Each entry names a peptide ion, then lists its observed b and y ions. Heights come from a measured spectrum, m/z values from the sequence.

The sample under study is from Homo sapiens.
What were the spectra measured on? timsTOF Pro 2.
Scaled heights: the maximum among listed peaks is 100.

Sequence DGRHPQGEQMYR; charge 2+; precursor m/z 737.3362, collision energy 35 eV
329.157 -- 58.7 <b3>
466.216 -- 100.0 <b4>
469.223 -- 67.4 <y3>
597.281 -- 32.6 <y4>
726.324 -- 66.3 <y5>
1008.457 -- 54.3 <y8>
1145.516 -- 26.1 <y9>
1299.553 -- 35.9 <b11>

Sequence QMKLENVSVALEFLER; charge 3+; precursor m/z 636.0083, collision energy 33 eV
304.162 -- 34.1 <y2>
417.246 -- 27.1 <y3>
465.739 -- 24.3 <b8++>
550.792 -- 10.7 <b10++>
564.314 -- 40.2 <y4>
693.357 -- 100.0 <y5>
744.371 -- 26.6 <b6>
745.390 -- 22.9 <b13++>
806.441 -- 34.6 <y6>
843.439 -- 42.5 <b7>
877.478 -- 37.8 <y7>
930.471 -- 22.9 <b8>
976.546 -- 24.8 <y8>
1029.540 -- 30.4 <b9>
1063.578 -- 10.3 <y9>
1100.577 -- 23.4 <b10>

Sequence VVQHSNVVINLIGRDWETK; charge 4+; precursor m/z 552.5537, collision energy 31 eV
327.203 -- 47.7 <b3>
377.203 -- 23.9 <y3>
464.262 -- 31.8 <b4>
502.762 -- 61.4 <y8++>
559.304 -- 34.1 <y9++>
563.282 -- 12.5 <y4>
602.346 -- 100.0 <b11++>
616.325 -- 89.8 <y10++>
665.337 -- 86.4 <b6>
672.867 -- 48.9 <y11++>
764.405 -- 87.5 <b7>
834.410 -- 54.5 <y6>
891.432 -- 47.7 <y7>
976.557 -- 23.9 <b9>
1004.516 -- 55.7 <y8>
1005.032 -- 11.4 <y17++>
1117.600 -- 11.4 <y9>
1231.643 -- 59.1 <y10>

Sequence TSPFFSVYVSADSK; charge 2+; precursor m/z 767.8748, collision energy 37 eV
234.145 -- 33.3 <y2>
286.140 -- 36.4 <b3>
349.172 -- 8.3 <y3>
420.209 -- 34.8 <y4>
433.208 -- 17.4 <b4>
507.241 -- 51.5 <y5>
580.277 -- 29.5 <b5>
606.309 -- 30.3 <y6>
667.309 -- 7.6 <b6>
769.373 -- 68.9 <y7>
868.441 -- 50.8 <y8>
955.473 -- 100.0 <y9>
1102.542 -- 49.2 <y10>
1249.610 -- 31.1 <y11>
1346.663 -- 28.8 <y12>

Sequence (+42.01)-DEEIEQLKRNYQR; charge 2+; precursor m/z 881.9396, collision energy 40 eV
303.178 -- 86.4 <y2>
416.130 -- 48.9 <b3>
466.241 -- 56.8 <y3>
580.284 -- 45.5 <y4>
658.257 -- 100.0 <b5>
1105.623 -- 11.4 <y8>
1347.749 -- 12.5 <y10>

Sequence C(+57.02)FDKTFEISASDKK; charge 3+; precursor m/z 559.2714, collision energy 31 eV
275.208 -- 36.4 <y2>
308.106 -- 9.1 <b2>
390.235 -- 37.6 <y3>
423.133 -- 33.3 <b3>
464.697 -- 12.1 <b7++>
477.267 -- 39.4 <y4>
512.769 -- 7.9 <y9++>
521.239 -- 12.7 <b8++>
548.304 -- 61.2 <y5>
551.228 -- 40.6 <b4>
627.340 -- 19.4 <y11++>
635.336 -- 100.0 <y6>
652.276 -- 15.8 <b5>
748.420 -- 13.3 <y7>
758.388 -- 29.7 <y13++>
799.344 -- 12.1 <b6>
877.463 -- 15.1 <y8>
928.387 -- 6.1 <b7>
1024.531 -- 13.9 <y9>

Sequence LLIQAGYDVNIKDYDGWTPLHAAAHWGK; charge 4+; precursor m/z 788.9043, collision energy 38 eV
227.175 -- 89.3 <b2>
340.259 -- 44.6 <b3>
390.214 -- 36.4 <y3>
439.225 -- 100.0 <y8++>
468.318 -- 9.1 <b4>
527.273 -- 23.1 <y4>
544.293 -- 89.3 <y10++>
594.817 -- 96.7 <y11++>
598.310 -- 75.2 <y5>
669.347 -- 40.5 <y6>
687.857 -- 17.4 <y12++>
716.368 -- 19.8 <y13++>
740.384 -- 79.3 <y7>
855.413 -- 44.6 <y15++>
877.443 -- 33.1 <y8>
912.926 -- 29.8 <y16++>
973.535 -- 30.6 <b9>
976.974 -- 52.9 <y17++>
990.527 -- 29.8 <y9>
1033.516 -- 61.1 <y18++>
1087.578 -- 19.0 <b10>
1087.580 -- 22.3 <y10>
1090.537 -- 18.2 <y19++>
1188.627 -- 8.3 <y11>
1197.585 -- 47.1 <y21++>
1307.627 -- 47.9 <y23++>
1343.146 -- 10.7 <y24++>
1431.728 -- 38.0 <y13>

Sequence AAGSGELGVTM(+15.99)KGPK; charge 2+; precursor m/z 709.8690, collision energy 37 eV
287.135 -- 25.6 <b4>
301.187 -- 33.3 <y3>
429.282 -- 65.6 <y4>
473.199 -- 100.0 <b6>
576.317 -- 28.9 <y5>
643.305 -- 46.7 <b8>
677.365 -- 28.9 <y6>
776.433 -- 33.3 <y7>
833.455 -- 74.5 <y8>
946.539 -- 25.6 <y9>
1075.582 -- 11.1 <y10>
1132.603 -- 40.0 <y11>
1219.635 -- 14.4 <y12>